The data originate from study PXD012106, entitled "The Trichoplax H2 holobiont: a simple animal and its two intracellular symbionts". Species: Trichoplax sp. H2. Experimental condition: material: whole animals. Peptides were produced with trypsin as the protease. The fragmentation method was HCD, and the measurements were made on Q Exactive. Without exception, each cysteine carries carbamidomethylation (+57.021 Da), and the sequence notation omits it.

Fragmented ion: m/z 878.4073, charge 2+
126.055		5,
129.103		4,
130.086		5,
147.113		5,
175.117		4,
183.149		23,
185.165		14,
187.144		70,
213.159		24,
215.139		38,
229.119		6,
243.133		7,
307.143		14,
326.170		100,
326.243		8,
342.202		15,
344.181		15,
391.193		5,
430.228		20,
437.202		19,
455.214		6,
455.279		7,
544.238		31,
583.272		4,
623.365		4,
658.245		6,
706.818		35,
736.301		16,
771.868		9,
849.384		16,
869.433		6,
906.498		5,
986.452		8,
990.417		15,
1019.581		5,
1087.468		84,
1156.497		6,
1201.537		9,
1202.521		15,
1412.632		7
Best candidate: TIEPLDPPSSCEPGEK, good
PTMs: only the fixed ones | Chemical formula: C74H118N18O29S | Calculated monoisotopic mass: 1754.8033 Da | Share of listed intensity explained: 65% | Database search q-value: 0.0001
Fragment matches:
129.10 → y(1)-H2O
130.09 → y(1)-NH3
147.11 → y(1)
187.14 → a(2)
215.14 → b(2)
229.12 → internal LD
243.13 → internal IE
326.17 → b(3)-H2O
344.18 → b(3)
430.23 → y(4)
455.21 → internal EPLD
544.24 → y(10)++
658.25 → internal PPSSCE
706.82 → y(13)++
990.42 → y(9)
1087.47 → y(10)
1412.63 → y(13)